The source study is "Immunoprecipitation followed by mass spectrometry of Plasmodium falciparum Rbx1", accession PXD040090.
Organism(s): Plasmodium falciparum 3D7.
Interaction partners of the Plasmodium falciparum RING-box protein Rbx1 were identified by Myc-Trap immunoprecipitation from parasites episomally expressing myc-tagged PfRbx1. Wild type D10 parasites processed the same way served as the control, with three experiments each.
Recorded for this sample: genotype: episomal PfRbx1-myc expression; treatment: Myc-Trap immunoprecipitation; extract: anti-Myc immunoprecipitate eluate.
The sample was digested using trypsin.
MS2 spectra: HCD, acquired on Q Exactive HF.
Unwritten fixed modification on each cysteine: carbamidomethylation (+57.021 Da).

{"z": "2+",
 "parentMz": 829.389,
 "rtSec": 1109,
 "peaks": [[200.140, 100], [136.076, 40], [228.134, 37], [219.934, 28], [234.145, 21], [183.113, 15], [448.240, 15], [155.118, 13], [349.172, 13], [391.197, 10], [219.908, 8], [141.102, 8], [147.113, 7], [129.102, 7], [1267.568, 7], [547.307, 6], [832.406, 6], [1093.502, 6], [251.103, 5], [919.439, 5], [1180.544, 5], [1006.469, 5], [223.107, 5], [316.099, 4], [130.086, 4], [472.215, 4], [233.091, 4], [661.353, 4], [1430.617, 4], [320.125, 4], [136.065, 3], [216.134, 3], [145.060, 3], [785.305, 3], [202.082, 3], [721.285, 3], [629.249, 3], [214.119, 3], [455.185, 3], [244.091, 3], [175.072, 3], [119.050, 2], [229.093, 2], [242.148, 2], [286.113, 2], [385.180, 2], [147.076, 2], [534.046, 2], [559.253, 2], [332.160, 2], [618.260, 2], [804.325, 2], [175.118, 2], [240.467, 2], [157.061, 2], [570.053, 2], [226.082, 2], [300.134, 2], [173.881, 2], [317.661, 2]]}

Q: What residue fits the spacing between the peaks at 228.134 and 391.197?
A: The observed gap, 163.063, agrees with the residue mass of tyrosine (Y), 163.063.

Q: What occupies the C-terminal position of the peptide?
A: Lysine, i.e. K.

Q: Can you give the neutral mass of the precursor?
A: Evaluating 2 × (m/z − 1.00728) gives 1656.763 Da.

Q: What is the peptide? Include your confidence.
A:
* NIYSSSSSGNNVVDSK | very strong, 99%

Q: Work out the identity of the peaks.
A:
  147.113 y1
  234.145 y2
  349.172 y3
  448.240 y4
  547.307 y5
  661.353 y6
  919.439 y9
  1093.502 y11
  1180.544 y12
  1267.568 y13
  228.134 b2
  391.197 b3
  129.102 y1-H2O
  130.086 y1-NH3
  216.134 y2-H2O
  200.140 a2
  145.060 SG internal
  147.076 SS-CO internal
  157.061 SS-H2O internal
  175.072 SS internal
  214.119 NV internal
  223.107 YS-CO internal
  229.093 NN internal
  233.091 YS-H2O internal
  251.103 YS internal
  286.113 GNN internal
  385.180 GNNV internal
  136.076 Y immonium

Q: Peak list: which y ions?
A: y1, y2, y3, y4, y5, y6, y9, y11, y12 and y13.